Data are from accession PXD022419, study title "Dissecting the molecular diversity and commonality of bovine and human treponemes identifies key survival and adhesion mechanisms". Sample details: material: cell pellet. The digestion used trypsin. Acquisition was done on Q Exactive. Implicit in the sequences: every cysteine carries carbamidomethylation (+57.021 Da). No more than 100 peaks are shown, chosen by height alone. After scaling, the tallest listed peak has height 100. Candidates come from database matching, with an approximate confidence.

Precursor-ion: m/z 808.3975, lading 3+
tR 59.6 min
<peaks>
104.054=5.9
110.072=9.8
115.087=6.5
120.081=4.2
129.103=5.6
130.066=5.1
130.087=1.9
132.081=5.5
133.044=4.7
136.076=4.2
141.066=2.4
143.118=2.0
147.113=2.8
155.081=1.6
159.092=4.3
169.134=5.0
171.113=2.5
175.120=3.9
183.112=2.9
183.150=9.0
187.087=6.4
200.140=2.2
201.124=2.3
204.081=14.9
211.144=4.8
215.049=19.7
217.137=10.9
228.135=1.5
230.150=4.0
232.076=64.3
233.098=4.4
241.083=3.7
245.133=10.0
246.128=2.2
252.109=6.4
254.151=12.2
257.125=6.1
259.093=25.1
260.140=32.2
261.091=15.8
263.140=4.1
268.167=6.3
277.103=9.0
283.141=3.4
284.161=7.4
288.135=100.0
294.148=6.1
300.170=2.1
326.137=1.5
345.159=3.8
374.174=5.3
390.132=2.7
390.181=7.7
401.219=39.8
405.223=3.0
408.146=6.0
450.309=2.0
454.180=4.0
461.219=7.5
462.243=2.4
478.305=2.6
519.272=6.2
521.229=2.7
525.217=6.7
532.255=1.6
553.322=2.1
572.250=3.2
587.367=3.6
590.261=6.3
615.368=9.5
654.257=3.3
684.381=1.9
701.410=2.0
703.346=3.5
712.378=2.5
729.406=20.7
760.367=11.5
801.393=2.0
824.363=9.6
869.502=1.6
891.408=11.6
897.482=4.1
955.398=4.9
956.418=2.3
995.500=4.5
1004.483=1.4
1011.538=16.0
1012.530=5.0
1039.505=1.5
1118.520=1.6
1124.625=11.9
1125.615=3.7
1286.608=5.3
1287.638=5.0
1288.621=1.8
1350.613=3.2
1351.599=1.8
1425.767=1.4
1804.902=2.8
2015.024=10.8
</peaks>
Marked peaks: 147.113 = y1, 294.148 = y2, 454.180 = y3, 525.217 = y4, 654.257 = y5, 824.363 = y7, 955.398 = y8, 1350.613 = y12, 232.076 = b2, 345.159 = b3, 129.103 = y1-H2O, 130.087 = y1-NH3, 230.150 = y2-CH4SO, 390.181 = y3-CH4SO, 461.219 = y4-CH4SO, 590.261 = y5-CH4SO, 703.346 = y6-CH4SO, 760.367 = y7-CH4SO, 891.408 = y8-CH4SO, 1004.483 = y9-CH4SO, 2015.024 = y19-CH4SO, 204.081 = a2, 104.054 = imm(M), 110.072 = imm(H), 133.044 = imm(C(cam))
Peptide matches:
  ACIPLGPLHNPANIMGIEACM(ox)K | 90%
Formula: C103H171N29O30S4; Calculated mass: 2422.1630 Da; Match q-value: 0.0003; Protein: Acetate kinase (ackA, A0A0B7H073); Protein positions: 115-136; Precursor neutral mass: 2422.171 Da; Residues the ladder does not order: A1-C2, P4-N10, P11-I14, G16-I17